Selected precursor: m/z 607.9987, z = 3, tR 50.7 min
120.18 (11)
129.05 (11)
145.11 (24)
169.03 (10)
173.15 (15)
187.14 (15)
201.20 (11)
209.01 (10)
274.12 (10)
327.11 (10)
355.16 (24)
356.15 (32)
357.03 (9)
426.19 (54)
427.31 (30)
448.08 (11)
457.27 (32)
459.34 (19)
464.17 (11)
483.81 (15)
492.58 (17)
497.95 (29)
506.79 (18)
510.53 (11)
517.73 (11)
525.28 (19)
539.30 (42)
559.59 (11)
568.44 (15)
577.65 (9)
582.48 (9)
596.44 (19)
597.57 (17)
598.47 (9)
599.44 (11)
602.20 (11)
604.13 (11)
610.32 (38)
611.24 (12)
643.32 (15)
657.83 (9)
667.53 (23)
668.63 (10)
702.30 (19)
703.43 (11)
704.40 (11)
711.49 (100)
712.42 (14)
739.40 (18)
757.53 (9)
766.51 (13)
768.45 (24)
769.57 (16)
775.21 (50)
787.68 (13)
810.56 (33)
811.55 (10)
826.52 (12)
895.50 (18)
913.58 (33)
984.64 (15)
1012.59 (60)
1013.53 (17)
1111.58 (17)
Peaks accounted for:
355.16 → y3+
426.19 → y4+
539.30 → y5+
610.32 → y6+
810.56 → y8+
775.21 → y15++
145.11 → b2+
274.12 → b3+
826.52 → b8+
913.58 → b9+
457.27 → b9++
1012.59 → b10+
506.79 → b10++
559.59 → b17+++
201.20 → y2-NH3+
895.50 → b9-H2O+
497.95 → b10-H2O++
356.15 → b7++ or y7++
711.49 → y7+ or b7+
1111.58 → b11+ or y11+
602.20 → p-H2O+++
611.24 → y6+ isotope
811.55 → y8+ isotope
1013.53 → b10+ isotope
Top hit: SGEPLRADSVVTAIAHAK, 99%
Modifications: none
Formula: C78H132N24O26
Explained intensity: 56%
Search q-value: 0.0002
Source protein: Phosphoglucosamine mutase (glmM, A9W9G7)
Protein positions: 381-398
Taxon: Methylorubrum extorquens
Stretches of unproven order: S1-G2, P4-D8, V11-T12, H16-A17

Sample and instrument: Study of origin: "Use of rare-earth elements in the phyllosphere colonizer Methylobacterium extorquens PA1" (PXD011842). The sample originates from Methylorubrum extorquens PA1. Sample conditions: strain: PA1; material: bacterial cells. Enzyme used for proteolysis: trypsin. Instrument used: Orbitrap Fusion. Fragmentation used: HCD. The fragment scans are low resolution (about ±0.5 m/z).